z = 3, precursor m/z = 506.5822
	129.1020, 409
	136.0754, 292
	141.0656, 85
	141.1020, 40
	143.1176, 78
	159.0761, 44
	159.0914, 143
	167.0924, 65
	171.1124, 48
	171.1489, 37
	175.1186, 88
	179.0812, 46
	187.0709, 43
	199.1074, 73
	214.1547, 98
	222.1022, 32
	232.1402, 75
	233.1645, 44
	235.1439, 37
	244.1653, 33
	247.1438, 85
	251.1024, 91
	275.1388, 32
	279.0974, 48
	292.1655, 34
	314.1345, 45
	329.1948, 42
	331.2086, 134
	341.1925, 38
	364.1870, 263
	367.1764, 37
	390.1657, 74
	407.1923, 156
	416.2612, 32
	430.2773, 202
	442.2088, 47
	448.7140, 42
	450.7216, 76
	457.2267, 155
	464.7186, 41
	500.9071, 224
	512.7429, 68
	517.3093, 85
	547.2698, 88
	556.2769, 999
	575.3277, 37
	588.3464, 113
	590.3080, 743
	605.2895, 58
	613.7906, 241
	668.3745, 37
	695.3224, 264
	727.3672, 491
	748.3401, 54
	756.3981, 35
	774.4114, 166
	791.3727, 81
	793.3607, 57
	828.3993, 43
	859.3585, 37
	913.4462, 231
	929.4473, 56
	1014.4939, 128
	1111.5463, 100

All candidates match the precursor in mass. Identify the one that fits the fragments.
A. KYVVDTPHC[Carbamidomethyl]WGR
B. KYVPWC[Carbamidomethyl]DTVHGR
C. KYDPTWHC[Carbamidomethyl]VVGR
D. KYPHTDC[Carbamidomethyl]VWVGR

C
Count of matched b and y ions: 7 for A, 5 for B, 19 for C and 6 for D.

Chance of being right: 99%
Annotation:
175.1186  y1
232.1402  y2
331.2086  y3
430.2773  y4
590.3080  y5
727.3672  y6
364.1870  y6(2+)
913.4462  y7
457.2267  y7(2+)
1014.4939  y8
1111.5463  y9
556.2769  y9(2+)
613.7906  y10(2+)
695.3224  y11(2+)
292.1655  b2
407.1923  b3
605.2895  b5
791.3727  b6
464.7186  b7(2+)
448.7140  y7-NH3(2+)
547.2698  y9-H2O(2+)
275.1388  b2-NH3
390.1657  b3-NH3
500.9071  prec-NH3(3+)
171.1124  PT-CO internal
199.1074  PT internal
251.1024  YD-CO internal
279.0974  YD internal
314.1345  DPT internal
136.0754  imm. Y
159.0914  imm. W